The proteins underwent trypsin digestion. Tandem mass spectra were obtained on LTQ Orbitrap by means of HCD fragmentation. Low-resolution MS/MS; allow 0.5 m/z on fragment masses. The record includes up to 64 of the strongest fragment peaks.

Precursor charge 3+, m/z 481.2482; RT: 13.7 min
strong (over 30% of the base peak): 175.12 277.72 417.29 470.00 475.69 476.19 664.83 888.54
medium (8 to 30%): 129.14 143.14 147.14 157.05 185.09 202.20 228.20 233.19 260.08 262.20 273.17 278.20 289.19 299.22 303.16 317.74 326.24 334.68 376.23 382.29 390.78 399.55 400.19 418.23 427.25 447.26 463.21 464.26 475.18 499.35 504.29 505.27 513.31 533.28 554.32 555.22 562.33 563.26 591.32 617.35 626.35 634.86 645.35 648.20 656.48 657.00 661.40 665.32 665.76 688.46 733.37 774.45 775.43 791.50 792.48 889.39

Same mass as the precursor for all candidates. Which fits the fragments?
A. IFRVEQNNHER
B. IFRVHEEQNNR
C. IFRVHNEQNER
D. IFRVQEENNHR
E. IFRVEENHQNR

Result: E, IFRVEENHQNR. How many b and y ions does each candidate match? 11 for A, 8 for B, 8 for C, 9 for D and 14 for E.

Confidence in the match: 99%
Fragment assignments: 417.29 y3 or b3, 888.54 b7, 277.72 y4^2, 664.83 y10^2, 175.12 y1, 289.19 y2, 774.45 b6, 334.68 y5^2, 554.32 y4, 645.35 b5, 889.39 b7 iso1, 504.29 b8-18^2 or y8-18^2, 400.19 y3-17 or b3-17, 513.31 y8^2 or b8^2, 499.35 b4-17, 233.19 a2, 591.32 y9^2, 555.22 y4 iso1